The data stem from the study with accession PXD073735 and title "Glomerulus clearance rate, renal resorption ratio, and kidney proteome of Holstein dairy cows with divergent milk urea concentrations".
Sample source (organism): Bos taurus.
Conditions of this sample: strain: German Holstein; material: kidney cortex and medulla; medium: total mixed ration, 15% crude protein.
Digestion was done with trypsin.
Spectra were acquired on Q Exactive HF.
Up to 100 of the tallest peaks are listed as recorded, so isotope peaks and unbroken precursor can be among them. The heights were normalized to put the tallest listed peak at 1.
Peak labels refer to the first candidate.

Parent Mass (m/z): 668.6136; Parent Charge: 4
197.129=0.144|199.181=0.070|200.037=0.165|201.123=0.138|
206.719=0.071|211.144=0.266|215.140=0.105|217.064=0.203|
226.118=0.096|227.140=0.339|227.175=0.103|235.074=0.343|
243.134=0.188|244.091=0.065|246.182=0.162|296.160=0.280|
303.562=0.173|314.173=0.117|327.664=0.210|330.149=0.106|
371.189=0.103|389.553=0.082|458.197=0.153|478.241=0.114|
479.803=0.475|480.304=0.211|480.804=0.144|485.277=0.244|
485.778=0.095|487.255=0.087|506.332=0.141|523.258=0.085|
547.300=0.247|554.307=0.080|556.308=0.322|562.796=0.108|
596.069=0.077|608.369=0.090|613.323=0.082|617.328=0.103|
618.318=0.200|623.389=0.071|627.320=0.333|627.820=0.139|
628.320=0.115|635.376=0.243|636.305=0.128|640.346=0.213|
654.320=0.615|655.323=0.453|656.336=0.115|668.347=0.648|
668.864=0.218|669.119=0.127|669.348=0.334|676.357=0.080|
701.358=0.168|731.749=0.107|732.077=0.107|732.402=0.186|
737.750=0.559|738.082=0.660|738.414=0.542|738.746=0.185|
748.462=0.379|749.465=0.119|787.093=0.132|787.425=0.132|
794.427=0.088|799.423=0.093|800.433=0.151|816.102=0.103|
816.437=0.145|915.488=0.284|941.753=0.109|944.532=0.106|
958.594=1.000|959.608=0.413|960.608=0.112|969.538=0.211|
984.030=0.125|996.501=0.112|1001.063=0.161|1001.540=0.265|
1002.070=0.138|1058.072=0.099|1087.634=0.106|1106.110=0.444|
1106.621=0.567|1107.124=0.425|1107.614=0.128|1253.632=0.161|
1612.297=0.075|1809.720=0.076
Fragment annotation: 197.129 y3^2, 227.140 b2, 246.182 y2, 296.160 b3-H2O, 314.173 b3, 479.803 y8^2, 480.304 y8^2 13C, 480.804 y8^2 13C2, 506.332 y4, 608.369 y10^2, 623.389 PLNGLK internal, 635.376 y5, 737.750 y19^3, 738.082 y19^3 13C, 738.414 y19^3 13C2, 738.746 y19^3 13C3, 748.462 y6, 749.465 y6 13C, 958.594 y8, 1001.063 y17^2, 1087.634 y9, 1106.110 y19^2, 1106.621 y19^2 13C, 1107.124 y19^2 13C2
Proposed peptide: [Acetyl]-ALSM[Oxidation]PLNGLKEEDKEPIIELFVK
Confidence: very strong, 99%
Elemental formula: C121H199N27O38S
Error: +2.4 ppm
Matched intensity: 39%
Bond coverage: 12 of 22
Protein match: Chloride intracellular channel protein 4 (CLIC4, Q9XSA7)
Order taken from the database: A1-L2, P5-L6, N7-D13, P16-I17, V22-K23